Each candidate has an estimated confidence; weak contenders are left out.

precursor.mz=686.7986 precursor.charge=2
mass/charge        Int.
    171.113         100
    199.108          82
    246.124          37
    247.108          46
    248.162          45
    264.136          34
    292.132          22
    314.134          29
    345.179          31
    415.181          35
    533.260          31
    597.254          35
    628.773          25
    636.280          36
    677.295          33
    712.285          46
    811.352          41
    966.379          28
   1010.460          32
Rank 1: TPTDFVDSM[+15.9949]DTK, very high, 99%
Mods: oxidation on M9
Theoretical neutral mass: 1371.5864 Da
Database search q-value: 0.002
Matched peaks:
a2+	171.11
b2+	199.11
y6+	712.29
y2+	248.16
y7+	811.35
y11++	636.28
y5+	597.25
b4+	415.18
y5-CH4SO+	533.26
y3-H2O+	345.18
internal-PTD	314.13

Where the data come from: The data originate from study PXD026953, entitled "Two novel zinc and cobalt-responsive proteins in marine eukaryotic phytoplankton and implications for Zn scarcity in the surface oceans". The sample: organism: Thalassiosira pseudonana; strain: CCMP1335; material: whole cells; treatment: cobalt added (no zinc); time: log phase; medium: EDTA-buffered trace metal seawater medium. The proteins had been digested by trypsin. Spectra were acquired on Q Exactive.